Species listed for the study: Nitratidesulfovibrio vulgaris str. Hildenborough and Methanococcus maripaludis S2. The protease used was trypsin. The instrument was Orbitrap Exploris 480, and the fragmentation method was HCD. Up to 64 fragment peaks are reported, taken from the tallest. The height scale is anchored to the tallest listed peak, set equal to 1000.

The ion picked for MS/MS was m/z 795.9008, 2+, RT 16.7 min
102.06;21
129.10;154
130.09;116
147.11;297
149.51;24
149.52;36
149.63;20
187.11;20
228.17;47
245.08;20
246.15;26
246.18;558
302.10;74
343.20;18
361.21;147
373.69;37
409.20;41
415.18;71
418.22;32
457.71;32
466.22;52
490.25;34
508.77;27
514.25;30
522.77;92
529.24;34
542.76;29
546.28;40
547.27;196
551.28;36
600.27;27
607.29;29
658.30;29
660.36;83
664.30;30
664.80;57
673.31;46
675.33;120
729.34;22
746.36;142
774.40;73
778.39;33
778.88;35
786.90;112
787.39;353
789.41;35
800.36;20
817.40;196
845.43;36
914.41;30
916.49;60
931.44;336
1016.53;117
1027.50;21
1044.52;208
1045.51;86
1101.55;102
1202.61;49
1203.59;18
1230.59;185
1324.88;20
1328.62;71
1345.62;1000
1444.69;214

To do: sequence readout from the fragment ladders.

Precursor neutral mass is 1589.787 Da (m/z 795.9008, charge state 2+).

The y ions, taken from the C-terminus, build up from water plus a proton (19.018):
y1 147.11: +128.09 = K
y2 246.18: +99.07 = V
y3 361.21: +115.03 = D
y4 490.25: +129.04 = E
y5 547.27: +57.02 = G
y6 660.36: +113.09 = L/I
y7 774.40: +114.04 = N
y8 845.43: +71.03 = A
y9 916.49: +71.06 = A
y10 1045.51: +129.02 = E
From the end of the y ladder to the whole peptide (MH+): 545.28 = an unread stretch

b-ion series, N-terminus onward, starting at 1.007 (a proton):
b? 418.22: +417.21 = an unread stretch
b? 546.28: +128.06 = Q
b? 675.33: +129.05 = E
b? 746.36: +71.03 = A
b? 817.40: +71.04 = A
b? 931.44: +114.04 = N
b? 1044.52: +113.08 = L/I
b? 1101.55: +57.03 = G
b? 1230.59: +129.04 = E
b? 1345.62: +115.03 = D
b? 1444.69: +99.07 = V
Beyond the last b ion, up to the whole peptide (MH+, less water): 128.09 = K

These singly charged ions give only part of the sequence: [gap 417.21]QEAANLGEDVK. Each L may be isoleucine.

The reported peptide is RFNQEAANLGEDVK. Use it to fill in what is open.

- RFN: calculated 417.212, observed 417.21
The peptide's calculated mass is 1589.780 Da.

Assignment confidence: firm
Peak labels: 102.06 Imm-E | 129.10 y1-H2O | 130.09 y1-NH3 | 147.11 y1 | 228.17 y2-H2O | 245.08 ED internal | 246.18 y2 | 302.10 GED internal | 343.20 y3-H2O | 361.21 y3 | 409.20 b7++ | 415.18 LGED internal | 418.22 b3 | 457.71 b8-NH3++ | 466.22 b8++ | 490.25 y4 | 514.25 b9-NH3++ | 522.77 b9++ | 542.76 b10-NH3++ | 546.28 b4 | 547.27 y5 | 551.28 b10++ | 607.29 b11-NH3++ | 658.30 b5-NH3 | 660.36 y6 | 664.30 b12-H2O++ | 664.80 b12-NH3++ | 673.31 b12++ | 675.33 b5 | 729.34 b6-NH3 | 746.36 b6 | 774.40 y7 | 786.90 parent-H2O++ | 787.39 parent-NH3++ | 800.36 b7-NH3 | 817.40 b7 | 845.43 y8 | 914.41 b8-NH3 | 916.49 y9 | 931.44 b8 | 1016.53 a9 | 1027.50 b9-NH3 | 1044.52 b9 | 1045.51 y10 | 1101.55 b10 | 1230.59 b11 | 1345.62 b12 | 1444.69 b13